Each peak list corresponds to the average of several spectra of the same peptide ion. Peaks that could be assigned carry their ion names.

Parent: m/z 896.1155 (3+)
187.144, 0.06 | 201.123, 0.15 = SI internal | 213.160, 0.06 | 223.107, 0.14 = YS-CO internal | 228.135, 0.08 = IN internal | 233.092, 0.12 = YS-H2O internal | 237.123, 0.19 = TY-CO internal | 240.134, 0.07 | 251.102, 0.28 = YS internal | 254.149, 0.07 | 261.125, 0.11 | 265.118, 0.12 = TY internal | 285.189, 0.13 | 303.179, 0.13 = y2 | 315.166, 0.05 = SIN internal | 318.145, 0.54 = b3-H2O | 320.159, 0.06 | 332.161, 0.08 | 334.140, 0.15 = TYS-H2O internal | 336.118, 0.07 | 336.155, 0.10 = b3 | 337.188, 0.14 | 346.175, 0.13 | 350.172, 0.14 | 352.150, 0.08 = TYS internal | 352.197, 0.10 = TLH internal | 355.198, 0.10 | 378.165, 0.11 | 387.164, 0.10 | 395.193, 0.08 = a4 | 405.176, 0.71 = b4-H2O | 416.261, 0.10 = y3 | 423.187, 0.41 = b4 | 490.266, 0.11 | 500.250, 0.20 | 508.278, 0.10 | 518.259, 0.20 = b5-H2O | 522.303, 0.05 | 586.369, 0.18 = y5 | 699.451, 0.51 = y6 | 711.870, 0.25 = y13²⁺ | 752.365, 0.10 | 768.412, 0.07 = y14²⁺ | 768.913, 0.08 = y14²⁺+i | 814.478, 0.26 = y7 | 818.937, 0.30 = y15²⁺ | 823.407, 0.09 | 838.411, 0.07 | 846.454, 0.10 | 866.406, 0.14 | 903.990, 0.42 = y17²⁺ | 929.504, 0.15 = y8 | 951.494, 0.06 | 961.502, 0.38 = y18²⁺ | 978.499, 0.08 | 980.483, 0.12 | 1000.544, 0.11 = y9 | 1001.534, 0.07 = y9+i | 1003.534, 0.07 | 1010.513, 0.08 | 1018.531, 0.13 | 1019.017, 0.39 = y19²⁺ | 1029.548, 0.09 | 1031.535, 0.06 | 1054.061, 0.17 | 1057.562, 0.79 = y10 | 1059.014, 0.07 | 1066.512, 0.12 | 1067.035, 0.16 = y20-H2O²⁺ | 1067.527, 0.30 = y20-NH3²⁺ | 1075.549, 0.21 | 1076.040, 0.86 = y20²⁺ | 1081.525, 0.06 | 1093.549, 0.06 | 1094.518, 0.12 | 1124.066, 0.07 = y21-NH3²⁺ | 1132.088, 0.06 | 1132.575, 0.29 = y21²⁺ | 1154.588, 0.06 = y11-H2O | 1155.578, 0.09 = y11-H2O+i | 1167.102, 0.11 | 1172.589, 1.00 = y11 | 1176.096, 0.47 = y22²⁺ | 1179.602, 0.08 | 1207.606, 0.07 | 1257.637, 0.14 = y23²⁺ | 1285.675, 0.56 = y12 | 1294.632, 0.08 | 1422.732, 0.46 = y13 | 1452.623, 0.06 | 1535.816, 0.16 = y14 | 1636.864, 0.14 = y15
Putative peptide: ATYSINN[Deamidated]DGITLHLN[Deamidated]GADDLGLIQR
How sure: medium
Other candidates: ATYSIN[Deamidated]NDGITLHLN[Deamidated]GADDLGLIQR - very low
Source protein: Peptidase B (pepB, P37095)
Location: 22-46

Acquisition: Biological source: Escherichia coli. Fragmentation was carried out by HCD.